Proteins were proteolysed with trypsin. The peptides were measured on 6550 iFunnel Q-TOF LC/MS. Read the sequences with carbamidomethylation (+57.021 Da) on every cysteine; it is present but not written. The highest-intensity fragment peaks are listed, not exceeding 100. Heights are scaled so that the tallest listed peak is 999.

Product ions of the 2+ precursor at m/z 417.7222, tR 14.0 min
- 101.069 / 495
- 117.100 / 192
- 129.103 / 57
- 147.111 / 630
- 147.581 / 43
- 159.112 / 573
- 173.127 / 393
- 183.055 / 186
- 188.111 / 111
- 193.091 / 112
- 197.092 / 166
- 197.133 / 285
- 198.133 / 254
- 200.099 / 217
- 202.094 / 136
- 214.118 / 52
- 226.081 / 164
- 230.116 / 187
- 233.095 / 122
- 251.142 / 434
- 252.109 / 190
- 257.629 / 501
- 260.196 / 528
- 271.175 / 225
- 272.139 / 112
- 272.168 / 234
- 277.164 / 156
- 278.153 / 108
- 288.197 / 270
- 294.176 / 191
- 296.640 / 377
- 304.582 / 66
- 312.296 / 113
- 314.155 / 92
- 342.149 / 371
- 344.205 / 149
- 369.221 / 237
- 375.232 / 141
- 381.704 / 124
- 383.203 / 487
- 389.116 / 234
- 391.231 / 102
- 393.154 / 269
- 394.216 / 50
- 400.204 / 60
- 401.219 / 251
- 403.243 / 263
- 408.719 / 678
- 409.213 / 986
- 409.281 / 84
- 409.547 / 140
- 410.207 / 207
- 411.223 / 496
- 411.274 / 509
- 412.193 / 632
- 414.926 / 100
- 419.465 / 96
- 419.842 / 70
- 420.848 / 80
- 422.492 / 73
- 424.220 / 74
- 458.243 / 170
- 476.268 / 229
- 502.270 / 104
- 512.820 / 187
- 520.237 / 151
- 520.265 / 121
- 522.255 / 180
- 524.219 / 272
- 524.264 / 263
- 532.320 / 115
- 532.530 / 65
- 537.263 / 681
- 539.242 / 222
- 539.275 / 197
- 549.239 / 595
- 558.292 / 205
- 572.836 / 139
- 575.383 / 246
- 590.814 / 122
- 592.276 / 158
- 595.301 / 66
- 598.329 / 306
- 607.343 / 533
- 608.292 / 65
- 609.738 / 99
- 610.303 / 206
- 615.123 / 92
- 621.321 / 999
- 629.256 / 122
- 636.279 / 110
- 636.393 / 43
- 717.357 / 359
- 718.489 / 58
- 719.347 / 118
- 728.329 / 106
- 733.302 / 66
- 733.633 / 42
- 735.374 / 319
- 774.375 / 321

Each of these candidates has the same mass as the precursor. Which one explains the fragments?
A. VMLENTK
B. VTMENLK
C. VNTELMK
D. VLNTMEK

C - VNTELMK.

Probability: 0.95
Interpreted peaks: 129.103 y(1)-H2O+, 147.111 y(1)+, 197.092 b(2)-NH3+, 214.118 b(2)+, 278.153 y(2)+, 391.231 y(3)+, 408.719 prec-H2O++, 409.213 prec-NH3++, 502.270 y(4)-H2O+, 539.275 b(5)-H2O+, 621.321 y(5)+, 717.357 y(6)-H2O+, 735.374 y(6)+